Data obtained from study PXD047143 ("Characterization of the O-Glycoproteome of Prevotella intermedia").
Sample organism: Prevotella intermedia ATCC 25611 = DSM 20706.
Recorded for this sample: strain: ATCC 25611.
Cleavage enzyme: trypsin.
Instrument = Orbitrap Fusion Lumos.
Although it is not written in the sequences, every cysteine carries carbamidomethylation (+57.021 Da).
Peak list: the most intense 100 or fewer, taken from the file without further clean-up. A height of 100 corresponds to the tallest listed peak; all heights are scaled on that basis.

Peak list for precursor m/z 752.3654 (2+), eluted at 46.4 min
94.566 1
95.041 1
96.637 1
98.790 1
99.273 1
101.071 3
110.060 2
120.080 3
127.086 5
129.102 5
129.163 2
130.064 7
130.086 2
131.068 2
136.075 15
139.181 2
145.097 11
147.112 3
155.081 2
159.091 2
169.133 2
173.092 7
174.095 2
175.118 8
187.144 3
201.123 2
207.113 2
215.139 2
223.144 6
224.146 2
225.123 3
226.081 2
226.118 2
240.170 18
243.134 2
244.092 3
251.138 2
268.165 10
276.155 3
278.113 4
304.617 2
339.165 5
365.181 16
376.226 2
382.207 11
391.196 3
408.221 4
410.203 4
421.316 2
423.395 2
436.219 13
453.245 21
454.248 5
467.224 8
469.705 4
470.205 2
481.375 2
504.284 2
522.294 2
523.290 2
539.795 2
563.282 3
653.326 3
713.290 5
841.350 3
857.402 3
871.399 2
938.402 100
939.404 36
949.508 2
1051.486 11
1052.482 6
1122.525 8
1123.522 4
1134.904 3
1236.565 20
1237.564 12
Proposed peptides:
1. [+26.0157]-QLNALPQMDYER	90%
Modified residues: an acetaldehyde adduct on the N-terminus | Matched intensity: 71% | Precursor neutral mass: 1502.716 Da
Assigned peaks: y7 (938.402) | y7 iso1 (939.404) | b4 (453.245) | y10 (1236.565) | a2 (240.170) | b3-NH3 (365.181) | immonium Y (136.075) | b4-NH3 (436.219) | y10 iso1 (1237.564) | b3 (382.207) | y8 (1051.486) | b2 (268.165) | y1 (175.118) | y3 (467.224) | y9 (1122.525) | y8 iso1 (1052.482) | a1 (127.086) | y5 (713.290) | b4 iso1 (454.248) | y7²⁺ (469.705) | y9 iso1 (1123.522) | y6 (841.350) | immonium Q (101.071) | int(PQ) (226.118) | y7²⁺ iso1 (470.205) | b2-NH3 (251.138) | b1 (155.081)